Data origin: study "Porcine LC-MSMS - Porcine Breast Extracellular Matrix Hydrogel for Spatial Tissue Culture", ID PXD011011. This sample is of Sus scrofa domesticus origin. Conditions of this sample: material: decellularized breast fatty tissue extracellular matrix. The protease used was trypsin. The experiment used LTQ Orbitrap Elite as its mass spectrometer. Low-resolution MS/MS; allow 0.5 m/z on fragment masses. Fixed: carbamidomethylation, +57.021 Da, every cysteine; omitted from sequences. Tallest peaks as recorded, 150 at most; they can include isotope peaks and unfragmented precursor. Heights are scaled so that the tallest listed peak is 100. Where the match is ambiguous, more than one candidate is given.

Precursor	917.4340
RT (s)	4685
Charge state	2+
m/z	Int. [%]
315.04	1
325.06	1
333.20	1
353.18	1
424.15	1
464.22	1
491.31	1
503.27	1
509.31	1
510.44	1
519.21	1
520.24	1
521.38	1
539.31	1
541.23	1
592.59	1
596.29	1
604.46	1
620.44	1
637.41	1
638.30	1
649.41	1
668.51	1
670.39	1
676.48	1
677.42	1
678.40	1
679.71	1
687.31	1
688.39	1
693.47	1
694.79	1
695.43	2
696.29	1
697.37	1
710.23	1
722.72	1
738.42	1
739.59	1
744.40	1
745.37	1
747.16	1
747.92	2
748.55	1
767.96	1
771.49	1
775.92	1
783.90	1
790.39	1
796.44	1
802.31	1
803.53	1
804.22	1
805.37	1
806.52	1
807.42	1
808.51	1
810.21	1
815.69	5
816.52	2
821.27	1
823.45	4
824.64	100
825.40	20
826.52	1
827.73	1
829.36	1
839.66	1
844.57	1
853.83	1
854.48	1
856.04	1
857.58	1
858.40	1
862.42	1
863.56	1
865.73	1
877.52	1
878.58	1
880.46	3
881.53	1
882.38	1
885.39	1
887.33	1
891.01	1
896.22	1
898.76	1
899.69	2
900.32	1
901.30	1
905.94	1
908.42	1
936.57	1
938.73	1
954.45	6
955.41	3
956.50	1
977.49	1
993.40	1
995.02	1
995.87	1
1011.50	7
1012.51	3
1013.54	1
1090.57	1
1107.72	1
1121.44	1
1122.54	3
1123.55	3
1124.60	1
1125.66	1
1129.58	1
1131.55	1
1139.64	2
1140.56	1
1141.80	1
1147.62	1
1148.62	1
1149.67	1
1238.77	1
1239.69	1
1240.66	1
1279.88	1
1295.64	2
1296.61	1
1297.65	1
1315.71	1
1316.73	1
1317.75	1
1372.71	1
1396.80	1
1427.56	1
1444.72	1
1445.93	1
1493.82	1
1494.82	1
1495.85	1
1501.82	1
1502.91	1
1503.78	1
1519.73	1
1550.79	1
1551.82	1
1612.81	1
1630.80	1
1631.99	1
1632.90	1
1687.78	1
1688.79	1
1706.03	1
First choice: GEPGPTGVQGPP[Oxidation]GPAGEEGK (0.35) or something unlisted (0.65)
Precursor neutral mass: 1832.853 Da
Annotated peaks: 695.43: b(8), 696.29: b(8) isotope, 823.45: b(9), 824.64: y(18)++, 880.46: b(10), 881.53: b(10) isotope, 954.45: y(10), 955.41: y(10) isotope, 1011.50: y(11), 1012.51: y(11) isotope, 1122.54: y(12)-NH3, 1139.64: y(12), 1140.56: y(12) isotope, 1295.64: y(14), 1296.61: y(14) isotope